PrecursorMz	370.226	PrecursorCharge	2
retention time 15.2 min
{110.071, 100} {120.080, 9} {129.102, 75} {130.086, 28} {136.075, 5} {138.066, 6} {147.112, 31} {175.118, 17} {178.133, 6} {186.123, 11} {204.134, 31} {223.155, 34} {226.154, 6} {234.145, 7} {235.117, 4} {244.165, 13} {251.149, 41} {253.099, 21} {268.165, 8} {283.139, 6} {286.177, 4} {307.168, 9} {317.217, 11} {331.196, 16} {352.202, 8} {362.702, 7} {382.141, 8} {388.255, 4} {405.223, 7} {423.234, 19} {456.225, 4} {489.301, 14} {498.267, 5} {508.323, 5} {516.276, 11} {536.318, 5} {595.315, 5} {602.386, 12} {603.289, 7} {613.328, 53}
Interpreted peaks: 110.07 Imm-H, 129.10 y1-H2O, 130.09 y1-NH3, 147.11 y1, 186.12 y2-H2O, 204.13 y2, 223.16 a2, 251.15 b2, 268.17 int LTA-H2O, 286.18 int LTA, 317.22 y3, 388.26 y4, 405.22 b4-H2O, 423.23 b4, 489.30 y5, 508.32 a5, 536.32 b5, 602.39 y6
Call: HLTALGK
Probability correct: 99%
Alternative assignments: n/a
Theoretical neutral mass: 738.4388 Da | Share of listed intensity explained: 66% | Bonds covered: 6 of 6 | Protein's organism: Homo sapiens | Measured neutral mass: 738.437 Da | Order not shown by the fragments: none

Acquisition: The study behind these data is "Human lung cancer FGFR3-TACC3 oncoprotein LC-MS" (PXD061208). The specimen is from Homo sapiens. Sample details: strain: A549; material: cell lysate immunoprecipitate; genotype: FGFR3 overexpression; extract: anti-FLAG immunoprecipitation. For digestion, trypsin was used. The measurements used Orbitrap Exploris 480 as the mass spectrometer and HCD for fragmentation.